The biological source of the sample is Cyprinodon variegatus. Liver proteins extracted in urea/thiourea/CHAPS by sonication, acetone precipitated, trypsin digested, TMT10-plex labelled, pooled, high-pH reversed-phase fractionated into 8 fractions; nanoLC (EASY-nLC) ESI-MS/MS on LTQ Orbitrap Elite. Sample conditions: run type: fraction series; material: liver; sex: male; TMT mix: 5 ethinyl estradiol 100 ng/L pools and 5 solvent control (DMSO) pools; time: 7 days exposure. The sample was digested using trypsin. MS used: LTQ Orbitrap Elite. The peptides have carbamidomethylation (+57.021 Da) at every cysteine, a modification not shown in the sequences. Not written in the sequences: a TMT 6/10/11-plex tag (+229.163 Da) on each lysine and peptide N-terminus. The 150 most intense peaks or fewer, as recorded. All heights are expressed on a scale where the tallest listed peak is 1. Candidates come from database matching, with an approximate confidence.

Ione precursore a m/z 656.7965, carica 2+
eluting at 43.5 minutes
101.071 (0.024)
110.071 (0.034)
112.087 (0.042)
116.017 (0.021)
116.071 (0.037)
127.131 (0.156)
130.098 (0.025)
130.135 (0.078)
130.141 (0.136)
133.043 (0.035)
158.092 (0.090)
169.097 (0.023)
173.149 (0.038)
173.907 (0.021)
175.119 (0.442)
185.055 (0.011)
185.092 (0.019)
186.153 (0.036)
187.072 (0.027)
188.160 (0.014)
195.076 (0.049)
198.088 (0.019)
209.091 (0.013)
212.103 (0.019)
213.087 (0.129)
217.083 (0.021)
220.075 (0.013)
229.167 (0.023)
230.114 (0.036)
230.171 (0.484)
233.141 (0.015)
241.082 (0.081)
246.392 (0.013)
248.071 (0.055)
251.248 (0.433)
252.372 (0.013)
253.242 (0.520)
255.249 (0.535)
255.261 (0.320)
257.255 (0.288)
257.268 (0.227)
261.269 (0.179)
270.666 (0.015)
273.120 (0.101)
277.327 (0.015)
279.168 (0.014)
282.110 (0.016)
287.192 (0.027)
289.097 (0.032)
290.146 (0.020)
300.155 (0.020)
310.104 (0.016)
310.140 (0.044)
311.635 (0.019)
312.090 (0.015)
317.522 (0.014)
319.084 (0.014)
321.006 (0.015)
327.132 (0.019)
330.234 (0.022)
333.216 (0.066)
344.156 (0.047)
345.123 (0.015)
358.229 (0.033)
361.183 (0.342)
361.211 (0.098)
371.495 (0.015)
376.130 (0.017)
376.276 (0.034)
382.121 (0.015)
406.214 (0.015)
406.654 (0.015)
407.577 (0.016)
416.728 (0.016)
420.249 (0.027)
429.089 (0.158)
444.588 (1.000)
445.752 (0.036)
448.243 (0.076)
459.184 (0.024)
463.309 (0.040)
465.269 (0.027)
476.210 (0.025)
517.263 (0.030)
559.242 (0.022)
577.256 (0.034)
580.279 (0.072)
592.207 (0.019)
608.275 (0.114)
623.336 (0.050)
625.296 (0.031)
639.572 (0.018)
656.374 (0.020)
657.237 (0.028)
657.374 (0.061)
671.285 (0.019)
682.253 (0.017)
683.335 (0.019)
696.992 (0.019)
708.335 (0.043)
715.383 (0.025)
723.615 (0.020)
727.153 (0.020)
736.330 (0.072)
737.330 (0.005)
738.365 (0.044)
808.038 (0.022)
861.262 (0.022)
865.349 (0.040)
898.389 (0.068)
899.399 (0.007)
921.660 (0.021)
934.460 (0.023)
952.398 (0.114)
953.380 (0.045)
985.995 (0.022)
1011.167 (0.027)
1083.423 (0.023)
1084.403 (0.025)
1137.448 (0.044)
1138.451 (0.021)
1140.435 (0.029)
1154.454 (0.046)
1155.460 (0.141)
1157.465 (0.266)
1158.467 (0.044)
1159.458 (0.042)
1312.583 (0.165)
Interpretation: MSCQTDADR - confident
Molecular formula: C47[13C]4H86N15[15N]O20S2
Calculated monoisotopic mass: 1311.5750 Da
Precursor error: +2.6 ppm
Explained intensity: 32%
Backbone bonds with an ion: 8 of 8
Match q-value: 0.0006
Measured neutral mass: 1311.578 Da
Fragment ions:
ion	m/z
immonium Q	101.071
immonium R-NH3	112.087
reporter	127.131
reporter	130.135
reporter	130.141
immonium C(cam)	133.043
y1-NH3	158.092
y1	175.119
whole tag	230.171
y2-NH3	273.120
y2	290.146
a1	333.216
y3-NH3	344.156
y3	361.183
b1	361.211
int SCQ	376.130
a2	420.249
b2	448.243
y4-NH3	459.184
y4	476.210
y5-H2O	559.242
y5	577.256
a3	580.279
b3	608.275
a4	708.335
b4	736.330
b4 13C	737.330
y7	865.349
b6	952.398
parent	1312.583